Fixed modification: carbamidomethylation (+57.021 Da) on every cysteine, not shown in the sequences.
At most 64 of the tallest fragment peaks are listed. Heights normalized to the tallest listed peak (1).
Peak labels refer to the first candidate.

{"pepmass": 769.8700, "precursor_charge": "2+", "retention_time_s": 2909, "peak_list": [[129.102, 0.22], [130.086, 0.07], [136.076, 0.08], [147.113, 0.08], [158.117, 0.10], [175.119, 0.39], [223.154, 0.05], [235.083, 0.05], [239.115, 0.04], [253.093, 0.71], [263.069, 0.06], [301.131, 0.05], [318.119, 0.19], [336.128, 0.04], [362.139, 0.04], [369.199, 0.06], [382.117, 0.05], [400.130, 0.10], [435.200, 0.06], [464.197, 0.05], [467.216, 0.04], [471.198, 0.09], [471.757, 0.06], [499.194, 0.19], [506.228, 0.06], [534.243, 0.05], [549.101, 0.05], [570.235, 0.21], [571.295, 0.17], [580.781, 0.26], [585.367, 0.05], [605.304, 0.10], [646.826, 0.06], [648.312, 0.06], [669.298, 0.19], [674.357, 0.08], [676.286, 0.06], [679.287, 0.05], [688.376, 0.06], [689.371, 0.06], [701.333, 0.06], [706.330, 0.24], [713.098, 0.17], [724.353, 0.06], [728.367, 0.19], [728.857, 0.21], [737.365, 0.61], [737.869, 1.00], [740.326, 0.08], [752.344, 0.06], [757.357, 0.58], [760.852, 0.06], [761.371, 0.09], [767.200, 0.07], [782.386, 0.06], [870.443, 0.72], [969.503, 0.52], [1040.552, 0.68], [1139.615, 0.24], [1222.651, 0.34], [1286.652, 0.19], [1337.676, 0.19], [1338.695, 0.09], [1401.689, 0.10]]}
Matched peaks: y1 +R (175.119) | y3 +GH (369.199) | y5 +TT (571.295) | y7 +GE (757.357) | y8 +L (870.443) | y9 +V (969.503) | y10 +A (1040.552) | y11 +V (1139.615) | y12 +M[Oxidation] (1286.652) | y13 +D (1401.689) | b2 +HD (253.093) | b3 +M[Oxidation] (400.130) | b4 +V (499.194) | b5 +A (570.235) | b6 +V (669.298) | b7 +L (782.386) | y7-NH3 (740.326) | y12-CH4SO (1222.651) | y13-CH4SO (1337.676) | b2-H2O (235.083) | b3-CH4SO (336.128) | b3-H2O (382.117) | b4-CH4SO (435.200) | b6-CH4SO (605.304) | a4 (471.198) | prec-CH4SO++ (737.869) | DM[Oxidation] internal (263.069) | DM[Oxidation]V internal (362.139)
Best candidate: HDM[Oxidation]VAVLGETTGHR
Estimated probability: 0.99
Close rivals: nothing close
Mods: oxidation on M3
Intensity explained: 65%
Cleavages seen: 10 of 13
Protein match: Ubiquinone biosynthesis protein COQ4 homolog, mitochondrial (COQ4, Q9Y3A0)
Organism: Homo sapiens

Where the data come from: Source species: Homo sapiens. Sample conditions: run type: fraction series; strain: HEK293; material: cells; dose: 250 µg peptide; fraction: 05. The digesting enzyme was trypsin. Tandem mass spectra were obtained by HCD.